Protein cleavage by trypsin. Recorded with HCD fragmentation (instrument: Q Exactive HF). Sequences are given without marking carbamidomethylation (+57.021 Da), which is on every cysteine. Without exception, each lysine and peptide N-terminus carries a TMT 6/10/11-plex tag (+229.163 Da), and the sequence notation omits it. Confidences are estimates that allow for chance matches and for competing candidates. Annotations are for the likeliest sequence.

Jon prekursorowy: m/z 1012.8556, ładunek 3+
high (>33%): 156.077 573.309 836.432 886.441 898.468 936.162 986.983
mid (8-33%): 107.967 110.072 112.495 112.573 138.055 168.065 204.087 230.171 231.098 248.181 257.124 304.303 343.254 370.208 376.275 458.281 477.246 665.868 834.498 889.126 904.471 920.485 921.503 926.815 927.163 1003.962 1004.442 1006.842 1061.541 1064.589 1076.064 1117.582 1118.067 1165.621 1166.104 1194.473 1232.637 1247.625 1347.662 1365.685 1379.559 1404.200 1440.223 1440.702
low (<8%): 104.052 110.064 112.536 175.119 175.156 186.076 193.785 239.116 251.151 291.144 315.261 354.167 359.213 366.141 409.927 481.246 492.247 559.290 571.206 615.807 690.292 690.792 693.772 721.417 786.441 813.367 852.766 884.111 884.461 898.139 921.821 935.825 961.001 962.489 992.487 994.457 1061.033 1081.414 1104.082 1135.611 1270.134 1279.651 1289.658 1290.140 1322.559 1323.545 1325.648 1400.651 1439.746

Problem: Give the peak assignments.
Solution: imm(H) at 110.072; tag ion at 230.171; y2 at 231.098; a1 at 315.261; b1 at 343.254; y6 2+ at 354.167; b2 at 458.281; internal PEHI at 477.246; y4 at 481.246; b3 at 573.309; b8 2+ at 665.868; internal KPEH at 721.417; b11 2+ at 836.432; b6 at 886.441; b13 2+ at 986.983; p-H2O 3+ at 1006.842; y7 at 1064.589; y14 2+ at 1076.064; b14 2+ at 1165.621; y17 2+ at 1232.637; b16-NH3 2+ at 1270.134; y18 2+ at 1290.140; y19 2+ at 1347.662; y9 at 1365.685

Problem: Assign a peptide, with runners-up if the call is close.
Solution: IDDPTDSKPEDWDKPEHIPD (prob. 99%)

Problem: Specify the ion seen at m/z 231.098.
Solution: The identity of the m/z 231.098 peak is y2: the last 2 residues (PD), charge 1+.

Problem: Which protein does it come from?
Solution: Calreticulin (Calr, P18418), residues 225 to 244.